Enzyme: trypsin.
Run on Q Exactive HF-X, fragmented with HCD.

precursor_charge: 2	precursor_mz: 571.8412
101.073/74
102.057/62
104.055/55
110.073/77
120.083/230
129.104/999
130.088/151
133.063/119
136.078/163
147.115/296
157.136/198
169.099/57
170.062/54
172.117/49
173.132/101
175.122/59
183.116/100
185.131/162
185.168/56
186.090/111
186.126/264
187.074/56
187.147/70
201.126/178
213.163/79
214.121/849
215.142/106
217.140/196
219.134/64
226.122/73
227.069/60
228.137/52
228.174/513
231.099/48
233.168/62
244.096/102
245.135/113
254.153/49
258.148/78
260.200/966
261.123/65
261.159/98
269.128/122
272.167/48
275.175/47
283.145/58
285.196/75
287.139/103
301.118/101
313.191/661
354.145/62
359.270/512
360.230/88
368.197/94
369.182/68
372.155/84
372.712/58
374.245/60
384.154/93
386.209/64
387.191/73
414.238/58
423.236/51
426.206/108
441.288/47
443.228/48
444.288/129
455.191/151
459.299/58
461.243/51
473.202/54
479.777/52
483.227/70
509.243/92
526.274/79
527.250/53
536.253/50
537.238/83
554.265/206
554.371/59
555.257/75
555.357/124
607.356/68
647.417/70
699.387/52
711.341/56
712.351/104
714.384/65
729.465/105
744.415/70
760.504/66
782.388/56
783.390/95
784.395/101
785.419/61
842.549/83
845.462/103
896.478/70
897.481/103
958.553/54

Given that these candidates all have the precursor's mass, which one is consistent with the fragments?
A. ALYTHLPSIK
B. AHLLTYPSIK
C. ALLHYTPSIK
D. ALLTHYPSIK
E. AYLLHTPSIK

The answer is D. Match counts for b and y ions: 7 for A, 5 for B, 9 for C, 12 for D and 4 for E.

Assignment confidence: almost certain
Explained peaks:
y1-18: 129.104
y2: 260.200
y1: 147.115
a2: 157.136
immonium Y: 136.078
b2: 185.131
y1-17: 130.088
y4: 444.288
y7: 845.462
immonium H: 110.073
y6: 744.415
y5: 607.356
y6(2+): 372.712
y8: 958.553
y8(2+): 479.777
b6: 699.387
y7(2+): 423.236
internal YPSI: 461.243